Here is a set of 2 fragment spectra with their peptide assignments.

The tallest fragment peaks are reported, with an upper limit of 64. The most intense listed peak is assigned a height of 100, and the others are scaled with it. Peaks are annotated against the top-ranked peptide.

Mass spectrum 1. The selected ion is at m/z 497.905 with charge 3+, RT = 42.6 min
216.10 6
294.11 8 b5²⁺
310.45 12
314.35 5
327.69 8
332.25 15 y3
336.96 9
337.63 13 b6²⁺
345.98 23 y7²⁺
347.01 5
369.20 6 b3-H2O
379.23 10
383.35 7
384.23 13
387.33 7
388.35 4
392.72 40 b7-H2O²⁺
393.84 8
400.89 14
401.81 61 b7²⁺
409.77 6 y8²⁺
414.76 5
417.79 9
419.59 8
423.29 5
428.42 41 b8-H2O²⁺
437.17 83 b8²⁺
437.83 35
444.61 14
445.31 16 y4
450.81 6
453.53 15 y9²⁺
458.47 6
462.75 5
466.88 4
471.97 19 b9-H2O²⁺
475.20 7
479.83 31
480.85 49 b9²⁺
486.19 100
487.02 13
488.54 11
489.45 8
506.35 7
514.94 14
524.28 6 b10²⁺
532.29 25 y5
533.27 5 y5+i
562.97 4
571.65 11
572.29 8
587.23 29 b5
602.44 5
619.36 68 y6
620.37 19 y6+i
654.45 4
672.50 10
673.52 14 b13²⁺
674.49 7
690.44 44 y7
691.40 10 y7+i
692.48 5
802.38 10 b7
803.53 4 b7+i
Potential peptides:
- DDRAESQASSLGQK (0.99)
Elemental formula: C58H98N20O26; Source protein: Zinc finger E-box-binding homeobox 1 (ZEB1, P37275)

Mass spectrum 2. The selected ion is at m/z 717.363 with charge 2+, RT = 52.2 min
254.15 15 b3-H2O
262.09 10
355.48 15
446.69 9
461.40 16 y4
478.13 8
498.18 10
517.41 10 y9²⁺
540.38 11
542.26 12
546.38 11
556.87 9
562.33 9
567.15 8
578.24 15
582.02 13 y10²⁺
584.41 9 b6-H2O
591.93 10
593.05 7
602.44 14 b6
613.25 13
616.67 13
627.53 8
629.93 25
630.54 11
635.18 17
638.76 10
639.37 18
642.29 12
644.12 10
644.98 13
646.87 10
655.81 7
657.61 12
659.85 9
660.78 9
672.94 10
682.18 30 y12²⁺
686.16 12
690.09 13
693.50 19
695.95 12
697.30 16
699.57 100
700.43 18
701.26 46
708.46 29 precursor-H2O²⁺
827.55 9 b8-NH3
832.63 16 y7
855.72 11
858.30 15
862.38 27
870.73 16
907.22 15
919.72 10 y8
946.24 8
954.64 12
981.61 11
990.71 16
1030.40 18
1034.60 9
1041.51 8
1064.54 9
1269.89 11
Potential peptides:
- ASLENSLEETKGR (0.95)
Elemental formula: C58H100N18O24

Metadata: The sample originates from Homo sapiens. The study identifies proteins that co-immunoprecipitate with the PI3K alpha complex in a breast carcinoma cell line. Lysates were immunoprecipitated with p110alpha plus p85alpha antibodies or control IgG, separated by SDS-PAGE, and a band above 170 kDa present only in the PI3K alpha immunoprecipitate was analysed. Cell lysis in Triton X-100 buffer, immunoprecipitation with p110alpha/p85alpha antibodies or IgG on protein A beads, 8% SDS-PAGE, Coomassie, excision of >170 kDa band, in-gel trypsin digestion, nanoLC-MS/MS on Orbitrap Elite. Cleaved with trypsin. Instrument for these spectra: LTQ Orbitrap Elite. Fragment m/z values are accurate only to about 0.5.